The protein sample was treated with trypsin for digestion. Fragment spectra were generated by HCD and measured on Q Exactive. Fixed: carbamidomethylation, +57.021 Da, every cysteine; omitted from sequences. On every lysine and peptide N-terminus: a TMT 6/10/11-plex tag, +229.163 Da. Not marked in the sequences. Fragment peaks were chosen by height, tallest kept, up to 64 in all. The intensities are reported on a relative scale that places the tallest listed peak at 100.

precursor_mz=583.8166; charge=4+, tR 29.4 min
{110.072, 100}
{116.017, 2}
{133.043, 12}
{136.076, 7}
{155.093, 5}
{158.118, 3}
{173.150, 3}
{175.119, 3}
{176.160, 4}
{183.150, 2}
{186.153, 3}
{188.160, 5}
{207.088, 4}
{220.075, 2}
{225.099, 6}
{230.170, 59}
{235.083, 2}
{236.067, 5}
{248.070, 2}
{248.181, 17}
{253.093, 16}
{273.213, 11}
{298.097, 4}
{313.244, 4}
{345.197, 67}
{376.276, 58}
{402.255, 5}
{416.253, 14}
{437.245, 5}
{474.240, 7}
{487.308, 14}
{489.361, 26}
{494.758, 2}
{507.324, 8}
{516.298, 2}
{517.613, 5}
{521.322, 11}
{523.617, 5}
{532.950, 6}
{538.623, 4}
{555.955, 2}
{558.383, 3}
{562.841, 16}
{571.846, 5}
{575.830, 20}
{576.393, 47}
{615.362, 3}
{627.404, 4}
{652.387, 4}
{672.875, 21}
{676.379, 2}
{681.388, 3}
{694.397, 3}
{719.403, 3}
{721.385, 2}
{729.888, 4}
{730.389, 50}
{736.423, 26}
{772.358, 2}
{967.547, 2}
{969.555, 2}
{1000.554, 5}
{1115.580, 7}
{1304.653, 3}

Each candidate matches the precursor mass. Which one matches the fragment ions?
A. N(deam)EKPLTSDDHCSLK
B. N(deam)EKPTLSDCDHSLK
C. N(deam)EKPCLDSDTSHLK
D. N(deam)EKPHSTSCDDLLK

Result: A, N(deam)EKPLTSDDHCSLK.

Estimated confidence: very high
Fragment matches:
110.072  immonium H
133.043  immonium C(cam)
220.075  internal CS-CO
225.099  internal DH-CO
230.170  intact tag
248.070  internal CS
253.093  internal DH
298.097  internal HC
345.197  b1
376.276  y1
416.253  b3++
437.245  y5++
474.240  b2
487.308  internal EK
489.361  y2
494.758  y6++
521.322  b5++
532.950  b10+++
558.383  y3-H2O
562.841  b6-H2O++
571.846  b6++
576.393  y3
615.362  b7++
672.875  b8++
719.403  y4-NH3
721.385  b9-H2O++
730.389  b9++
736.423  y4